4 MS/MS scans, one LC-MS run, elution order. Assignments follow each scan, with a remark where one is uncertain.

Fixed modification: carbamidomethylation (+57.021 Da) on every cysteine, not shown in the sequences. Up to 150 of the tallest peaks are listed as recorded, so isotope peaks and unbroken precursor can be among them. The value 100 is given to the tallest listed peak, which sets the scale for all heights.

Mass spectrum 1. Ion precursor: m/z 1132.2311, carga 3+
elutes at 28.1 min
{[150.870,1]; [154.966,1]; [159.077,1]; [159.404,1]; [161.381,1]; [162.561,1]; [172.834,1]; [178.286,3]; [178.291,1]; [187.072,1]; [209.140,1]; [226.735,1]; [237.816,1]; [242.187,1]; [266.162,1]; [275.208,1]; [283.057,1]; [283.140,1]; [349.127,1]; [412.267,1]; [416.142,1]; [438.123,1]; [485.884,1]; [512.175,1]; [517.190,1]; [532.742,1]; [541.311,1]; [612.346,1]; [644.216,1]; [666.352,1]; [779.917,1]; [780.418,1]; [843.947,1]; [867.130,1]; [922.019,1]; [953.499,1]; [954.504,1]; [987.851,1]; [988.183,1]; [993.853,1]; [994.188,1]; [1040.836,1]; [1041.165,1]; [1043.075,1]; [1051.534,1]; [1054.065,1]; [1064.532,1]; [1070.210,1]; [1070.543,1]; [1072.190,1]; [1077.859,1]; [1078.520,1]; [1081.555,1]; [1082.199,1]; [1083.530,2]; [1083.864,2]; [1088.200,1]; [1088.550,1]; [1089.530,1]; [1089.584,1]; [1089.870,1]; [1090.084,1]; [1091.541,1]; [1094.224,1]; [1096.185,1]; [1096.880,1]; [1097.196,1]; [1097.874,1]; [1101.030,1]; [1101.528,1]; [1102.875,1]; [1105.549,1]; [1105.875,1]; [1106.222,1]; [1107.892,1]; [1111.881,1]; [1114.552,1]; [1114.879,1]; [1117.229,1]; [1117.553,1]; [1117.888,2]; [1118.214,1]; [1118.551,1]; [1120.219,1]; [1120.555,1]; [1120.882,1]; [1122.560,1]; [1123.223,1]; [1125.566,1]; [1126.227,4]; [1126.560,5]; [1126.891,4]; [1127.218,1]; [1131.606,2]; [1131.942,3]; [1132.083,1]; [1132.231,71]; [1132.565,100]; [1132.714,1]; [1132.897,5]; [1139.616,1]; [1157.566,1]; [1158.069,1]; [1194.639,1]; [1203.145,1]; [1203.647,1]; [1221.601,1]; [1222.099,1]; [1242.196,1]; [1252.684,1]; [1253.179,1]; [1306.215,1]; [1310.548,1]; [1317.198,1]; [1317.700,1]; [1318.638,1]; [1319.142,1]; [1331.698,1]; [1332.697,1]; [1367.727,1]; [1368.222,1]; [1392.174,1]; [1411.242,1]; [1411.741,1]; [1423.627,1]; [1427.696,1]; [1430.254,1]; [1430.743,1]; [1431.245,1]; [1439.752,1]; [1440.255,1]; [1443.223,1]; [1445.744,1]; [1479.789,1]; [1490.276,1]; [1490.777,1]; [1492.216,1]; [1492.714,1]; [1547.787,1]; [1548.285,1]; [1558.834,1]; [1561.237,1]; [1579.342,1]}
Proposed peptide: unassigned

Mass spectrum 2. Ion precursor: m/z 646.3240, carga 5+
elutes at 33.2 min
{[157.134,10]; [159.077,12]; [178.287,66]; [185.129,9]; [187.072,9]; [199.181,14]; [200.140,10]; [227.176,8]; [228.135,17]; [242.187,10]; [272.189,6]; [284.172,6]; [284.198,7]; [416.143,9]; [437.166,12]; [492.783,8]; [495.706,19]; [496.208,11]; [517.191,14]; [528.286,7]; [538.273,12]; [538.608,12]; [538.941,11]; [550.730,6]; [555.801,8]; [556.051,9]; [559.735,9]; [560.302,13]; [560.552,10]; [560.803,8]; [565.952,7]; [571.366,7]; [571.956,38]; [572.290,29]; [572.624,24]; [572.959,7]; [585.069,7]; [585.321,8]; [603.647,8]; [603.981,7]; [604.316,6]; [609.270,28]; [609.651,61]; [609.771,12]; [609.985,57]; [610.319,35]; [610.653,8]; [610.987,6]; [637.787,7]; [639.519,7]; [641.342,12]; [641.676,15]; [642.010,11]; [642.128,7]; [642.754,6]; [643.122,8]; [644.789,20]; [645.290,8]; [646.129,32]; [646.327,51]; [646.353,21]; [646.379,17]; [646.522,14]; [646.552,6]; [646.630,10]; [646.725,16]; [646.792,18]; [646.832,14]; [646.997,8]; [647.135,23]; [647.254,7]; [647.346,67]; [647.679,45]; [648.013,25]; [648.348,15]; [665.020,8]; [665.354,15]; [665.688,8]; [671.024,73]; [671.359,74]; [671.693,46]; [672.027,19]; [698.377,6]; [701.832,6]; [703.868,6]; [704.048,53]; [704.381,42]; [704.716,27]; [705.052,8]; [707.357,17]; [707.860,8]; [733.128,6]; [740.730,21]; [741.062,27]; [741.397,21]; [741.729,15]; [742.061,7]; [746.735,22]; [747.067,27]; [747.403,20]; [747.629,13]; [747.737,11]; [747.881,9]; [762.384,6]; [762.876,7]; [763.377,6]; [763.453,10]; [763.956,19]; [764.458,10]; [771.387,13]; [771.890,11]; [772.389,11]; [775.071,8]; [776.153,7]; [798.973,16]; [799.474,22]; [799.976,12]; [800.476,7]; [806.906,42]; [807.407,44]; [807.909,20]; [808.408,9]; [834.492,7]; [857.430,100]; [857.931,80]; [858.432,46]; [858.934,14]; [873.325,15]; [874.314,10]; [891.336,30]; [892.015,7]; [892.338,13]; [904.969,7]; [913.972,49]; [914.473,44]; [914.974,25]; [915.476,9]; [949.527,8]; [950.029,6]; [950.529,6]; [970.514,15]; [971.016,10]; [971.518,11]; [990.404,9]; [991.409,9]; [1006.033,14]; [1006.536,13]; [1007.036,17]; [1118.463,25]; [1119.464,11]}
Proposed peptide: DANDTGSTEVQVALLTAQIN(-nh3)HLQGHFAEHK
Estimated confidence: 0.50
Other possibilities: DANDTGSTEVQVALLTAQINHLQ(-nh3)GHFAEHK (confidence 0.10); anything else (confidence 0.40)
The fragments leave the site open.
Fragment ions, assuming the first: 157.134: internal AL-CO | 159.077: a2 | 185.129: internal AL | 187.072: b2 | 199.181: internal LL-CO | 200.140: internal VQ-CO | 227.176: internal LL | 228.135: internal VQ | 284.172: y2 | 284.198: internal VAL | 416.143: b4 | 517.191: b5 | 538.273: y14³⁺ | 538.608: y14³⁺+i | 538.941: y14³⁺+2i | 571.956: y15³⁺ | 572.290: y15³⁺+i | 572.624: y15³⁺+2i | 572.959: y15³⁺+3i | 609.651: y16³⁺ | 609.985: y16³⁺+i | 610.319: y16³⁺+2i | 610.653: y16³⁺+3i | 646.327: p⁵⁺ | 646.522: p⁵⁺+i | 646.725: p⁵⁺+2i | 671.024: y18³⁺ | 671.359: y18³⁺+i | 671.693: y18³⁺+2i | 672.027: y18³⁺+3i | 704.048: y19³⁺ | 704.381: y19³⁺+i | 704.716: y19³⁺+2i | 705.052: y19³⁺+3i | 707.357: y12²⁺ | 707.860: y12²⁺+i | 746.735: y20³⁺ | 747.067: y20³⁺+i | 747.403: y20³⁺+2i | 747.737: y20³⁺+3i | 762.384: y13-H2O²⁺ | 762.876: y13-NH3²⁺ | 763.377: y13-NH3²⁺+i | 771.387: y13²⁺ | 771.890: y13²⁺+i | 772.389: y13²⁺+2i | 806.906: y14²⁺ | 807.407: y14²⁺+i | 807.909: y14²⁺+2i | 808.408: y14²⁺+3i | 857.430: y15²⁺ | 857.931: y15²⁺+i | 858.432: y15²⁺+2i | 858.934: y15²⁺+3i | 873.325: b9-H2O | 874.314: b9-NH3 | 891.336: b9 | 892.338: b9+i | 904.969: y16-H2O²⁺ | 913.972: y16²⁺ | 914.473: y16²⁺+i | 914.974: y16²⁺+2i | 915.476: y16²⁺+3i | 970.514: y17²⁺ | 971.016: y17²⁺+i | 971.518: y17²⁺+2i | 990.404: b10 | 991.409: b10+i | 1006.033: y18²⁺ | 1006.536: y18²⁺+i | 1007.036: y18²⁺+2i | 1118.463: b11 | 1119.464: b11+i

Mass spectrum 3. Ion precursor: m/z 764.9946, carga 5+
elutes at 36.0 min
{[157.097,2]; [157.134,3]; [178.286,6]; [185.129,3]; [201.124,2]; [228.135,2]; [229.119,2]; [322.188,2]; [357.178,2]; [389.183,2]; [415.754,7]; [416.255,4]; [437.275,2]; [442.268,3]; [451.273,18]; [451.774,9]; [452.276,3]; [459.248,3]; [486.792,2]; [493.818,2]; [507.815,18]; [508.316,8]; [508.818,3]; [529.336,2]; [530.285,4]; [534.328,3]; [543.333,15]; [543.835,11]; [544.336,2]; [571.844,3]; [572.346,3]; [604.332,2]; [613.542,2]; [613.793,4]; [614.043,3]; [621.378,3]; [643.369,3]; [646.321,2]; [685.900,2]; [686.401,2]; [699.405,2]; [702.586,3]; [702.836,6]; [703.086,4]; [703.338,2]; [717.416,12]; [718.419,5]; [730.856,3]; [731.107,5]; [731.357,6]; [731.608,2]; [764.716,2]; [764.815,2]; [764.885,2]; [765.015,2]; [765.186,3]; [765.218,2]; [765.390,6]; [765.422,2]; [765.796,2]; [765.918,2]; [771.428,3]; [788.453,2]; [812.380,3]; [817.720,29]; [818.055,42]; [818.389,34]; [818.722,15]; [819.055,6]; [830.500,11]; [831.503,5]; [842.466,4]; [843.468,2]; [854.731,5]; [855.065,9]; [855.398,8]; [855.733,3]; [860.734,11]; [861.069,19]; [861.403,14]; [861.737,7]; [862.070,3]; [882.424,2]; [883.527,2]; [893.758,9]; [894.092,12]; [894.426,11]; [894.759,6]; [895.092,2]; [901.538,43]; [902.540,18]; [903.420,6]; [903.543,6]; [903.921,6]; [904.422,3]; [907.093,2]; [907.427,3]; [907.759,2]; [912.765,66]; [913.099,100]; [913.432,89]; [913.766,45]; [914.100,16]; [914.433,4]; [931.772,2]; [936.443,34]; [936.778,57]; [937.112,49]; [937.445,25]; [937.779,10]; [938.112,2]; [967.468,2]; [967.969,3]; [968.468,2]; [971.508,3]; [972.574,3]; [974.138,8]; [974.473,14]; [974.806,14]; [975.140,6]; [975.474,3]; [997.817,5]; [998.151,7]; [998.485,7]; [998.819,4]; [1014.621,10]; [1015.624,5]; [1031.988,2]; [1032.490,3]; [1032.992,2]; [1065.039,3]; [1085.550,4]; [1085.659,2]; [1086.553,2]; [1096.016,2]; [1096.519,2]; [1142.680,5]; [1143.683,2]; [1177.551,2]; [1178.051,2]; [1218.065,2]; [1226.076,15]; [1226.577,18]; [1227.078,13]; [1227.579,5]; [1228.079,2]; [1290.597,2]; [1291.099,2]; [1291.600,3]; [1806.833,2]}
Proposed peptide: KTSSLSILAIAGVEPYQEKPGEE(me)YMNEAQLAHFR
Estimated confidence: 0.45
Other possibilities: KTSSLSILAIAGVEPYQEKPGE(me)EYMNEAQLAHFR (confidence 0.40); anything else (confidence 0.15)
The fragments leave the site open.
Fragment ions, assuming the first: 157.097: internal GV | 157.134: internal LA-CO | 185.129: internal LA | 201.124: internal SL | 228.135: internal AGV | 229.119: internal VE | 322.188: y2 | 357.178: internal AGVE | 389.183: internal PYQ | 415.754: b8²⁺ | 416.255: b8²⁺+i | 442.268: b9-H2O²⁺ | 451.273: b9²⁺ | 451.774: b9²⁺+i | 452.276: b9²⁺+2i | 459.248: y3 | 507.815: b10²⁺ | 508.316: b10²⁺+i | 508.818: b10²⁺+2i | 530.285: y4 | 534.328: b11-H2O²⁺ | 543.333: b11²⁺ | 543.835: b11²⁺+i | 544.336: b11²⁺+2i | 571.844: b12²⁺ | 572.346: b12²⁺+i | 604.332: b6 | 621.378: b13²⁺ | 643.369: y5 | 646.321: internal PYQEK | 685.900: b14²⁺ | 686.401: b14²⁺+i | 699.405: b7-H2O | 717.416: b7 | 718.419: b7+i | 771.428: y6 | 817.720: y20³⁺ | 818.055: y20³⁺+i | 818.389: y20³⁺+2i | 818.722: y20³⁺+3i | 830.500: b8 | 831.503: b8+i | 842.466: y7 | 843.468: y7+i | 860.734: y21³⁺ | 861.069: y21³⁺+i | 861.403: y21³⁺+2i | 861.737: y21³⁺+3i | 883.527: b9-H2O | 893.758: y22³⁺ | 894.092: y22³⁺+i | 894.426: y22³⁺+2i | 894.759: y22³⁺+3i | 901.538: b9 | 902.540: b9+i | 903.420: y15²⁺ | 903.543: b9+2i | 903.921: y15²⁺+i | 904.422: y15²⁺+2i | 912.765: y23³⁺ | 913.099: y23³⁺+i | 913.432: y23³⁺+2i | 913.766: y23³⁺+3i | 936.443: y24³⁺ | 936.778: y24³⁺+i | 937.112: y24³⁺+2i | 937.445: y24³⁺+3i | 967.468: y16²⁺ | 967.969: y16²⁺+i | 968.468: y16²⁺+2i | 971.508: y8 | 974.138: y25³⁺ | 974.473: y25³⁺+i | 974.806: y25³⁺+2i | 975.140: y25³⁺+3i | 997.817: y26³⁺ | 998.151: y26³⁺+i | 998.485: y26³⁺+2i | 998.819: y26³⁺+3i | 1014.621: b10 | 1015.624: b10+i | 1031.988: y17²⁺ | 1032.490: y17²⁺+i | 1032.992: y17²⁺+2i | 1085.550: y9 | 1085.659: b11 | 1086.553: y9+i | 1096.016: y18²⁺ | 1096.519: y18²⁺+i | 1142.680: b12 | 1143.683: b12+i | 1177.551: y19²⁺ | 1178.051: y19²⁺+i | 1226.076: y20²⁺ | 1226.577: y20²⁺+i | 1227.078: y20²⁺+2i | 1227.579: y20²⁺+3i | 1290.597: y21²⁺ | 1291.099: y21²⁺+i | 1291.600: y21²⁺+2i

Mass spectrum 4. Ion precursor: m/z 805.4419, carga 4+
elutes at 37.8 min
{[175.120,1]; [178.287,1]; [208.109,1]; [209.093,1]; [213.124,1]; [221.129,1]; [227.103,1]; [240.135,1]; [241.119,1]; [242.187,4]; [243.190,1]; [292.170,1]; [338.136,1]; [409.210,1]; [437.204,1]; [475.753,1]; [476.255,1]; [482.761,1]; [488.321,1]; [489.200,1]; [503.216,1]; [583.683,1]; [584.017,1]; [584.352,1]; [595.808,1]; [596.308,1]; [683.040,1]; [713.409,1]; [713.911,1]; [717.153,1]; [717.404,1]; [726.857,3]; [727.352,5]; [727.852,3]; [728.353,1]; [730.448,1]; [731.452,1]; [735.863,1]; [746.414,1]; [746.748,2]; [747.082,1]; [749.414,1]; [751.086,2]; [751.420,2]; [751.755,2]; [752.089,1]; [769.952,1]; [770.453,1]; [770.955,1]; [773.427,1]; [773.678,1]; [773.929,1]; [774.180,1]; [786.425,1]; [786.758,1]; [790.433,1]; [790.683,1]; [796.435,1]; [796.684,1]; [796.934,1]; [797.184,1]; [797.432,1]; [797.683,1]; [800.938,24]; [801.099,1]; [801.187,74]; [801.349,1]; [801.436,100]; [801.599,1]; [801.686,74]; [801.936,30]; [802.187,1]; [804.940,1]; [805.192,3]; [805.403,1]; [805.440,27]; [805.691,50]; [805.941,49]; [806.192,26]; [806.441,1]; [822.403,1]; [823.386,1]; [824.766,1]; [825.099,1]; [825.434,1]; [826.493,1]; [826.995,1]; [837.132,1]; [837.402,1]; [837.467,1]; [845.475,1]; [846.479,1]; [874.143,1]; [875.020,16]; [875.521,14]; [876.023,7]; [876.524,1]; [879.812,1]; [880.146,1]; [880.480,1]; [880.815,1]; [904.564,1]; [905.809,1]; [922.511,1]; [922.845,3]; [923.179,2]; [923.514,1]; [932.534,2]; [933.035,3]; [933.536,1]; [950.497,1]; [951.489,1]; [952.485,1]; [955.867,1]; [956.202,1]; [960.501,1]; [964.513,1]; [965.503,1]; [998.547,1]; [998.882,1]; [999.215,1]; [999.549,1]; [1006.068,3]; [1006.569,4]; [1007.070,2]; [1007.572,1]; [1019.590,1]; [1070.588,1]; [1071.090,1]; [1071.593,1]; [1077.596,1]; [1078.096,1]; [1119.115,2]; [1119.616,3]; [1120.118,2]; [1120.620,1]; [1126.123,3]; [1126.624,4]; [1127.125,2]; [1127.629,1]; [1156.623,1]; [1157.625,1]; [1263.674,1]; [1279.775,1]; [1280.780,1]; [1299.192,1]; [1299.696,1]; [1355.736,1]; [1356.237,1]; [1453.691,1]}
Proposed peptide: QPEVKE(me)EKPEFDPILLRPVDDLELTVR
Estimated confidence: 0.10
Other possibilities: QPEVKEE(me)KPEFDPILLRPVDDLELTVR (confidence 0.10); QPEVKEEKPE(me)FDPILLRPVDDLELTVR (confidence 0.10); anything else (confidence 0.70)
The fragments leave the site open.
Fragment ions, assuming the first: 175.120: y1 | 208.109: b2-H2O | 209.093: b2-NH3 | 227.103: internal PE | 338.136: b3-NH3 | 437.204: b4-NH3 | 482.761: b8-H2O²⁺ | 488.321: y4 | 489.200: internal PEFD | 583.683: y15³⁺ | 584.017: y15³⁺+i | 584.352: y15³⁺+2i | 595.808: b10-H2O²⁺ | 596.308: b10-H2O²⁺+i | 713.409: y12²⁺ | 713.911: y12²⁺+i | 726.857: b12-H2O²⁺ | 727.352: b12-NH3²⁺ | 727.852: b12-NH3²⁺+i | 728.353: b12-NH3²⁺+2i | 730.448: y6 | 731.452: y6+i | 735.863: b12²⁺ | 746.414: y19³⁺ | 746.748: y19³⁺+i | 747.082: y19³⁺+2i | 769.952: y13²⁺ | 770.453: y13²⁺+i | 770.955: y13²⁺+2i | 773.427: y26⁴⁺ | 773.678: y26⁴⁺+i | 773.929: y26⁴⁺+2i | 774.180: y26⁴⁺+3i | 800.938: p-H2O⁴⁺ | 801.187: p-NH3⁴⁺ | 801.436: p-NH3⁴⁺+i | 801.686: p-NH3⁴⁺+2i | 801.936: p-NH3⁴⁺+3i | 805.440: p⁴⁺ | 805.691: p⁴⁺+i | 805.941: p⁴⁺+2i | 806.192: p⁴⁺+3i | 826.493: y14²⁺ | 826.995: y14²⁺+i | 837.402: b7-NH3 | 845.475: y7 | 846.479: y7+i | 875.020: y15²⁺ | 875.521: y15²⁺+i | 876.023: y15²⁺+2i | 876.524: y15²⁺+3i | 879.812: y22³⁺ | 880.146: y22³⁺+i | 880.480: y22³⁺+2i | 880.815: y22³⁺+3i | 922.511: y23³⁺ | 922.845: y23³⁺+i | 923.179: y23³⁺+2i | 923.514: y23³⁺+3i | 932.534: y16²⁺ | 933.035: y16²⁺+i | 933.536: y16²⁺+2i | 960.501: y8 | 964.513: b8-H2O | 965.503: b8-NH3 | 998.547: y25³⁺ | 998.882: y25³⁺+i | 999.215: y25³⁺+2i | 999.549: y25³⁺+3i | 1006.068: y17²⁺ | 1006.569: y17²⁺+i | 1007.070: y17²⁺+2i | 1007.572: y17²⁺+3i | 1070.588: y18²⁺ | 1071.090: y18²⁺+i | 1071.593: y18²⁺+2i | 1119.115: y19²⁺ | 1119.616: y19²⁺+i | 1120.118: y19²⁺+2i | 1120.620: y19²⁺+3i | 1156.623: y10 | 1157.625: y10+i | 1453.691: b12-NH3

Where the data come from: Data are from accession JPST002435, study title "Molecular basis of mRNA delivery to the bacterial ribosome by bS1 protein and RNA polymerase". Organism(s): Escherichia coli. Experimental condition: fraction: peptide SEC fraction 6. The protease here was trypsin. Data were collected with HCD fragmentation on Orbitrap Fusion Lumos.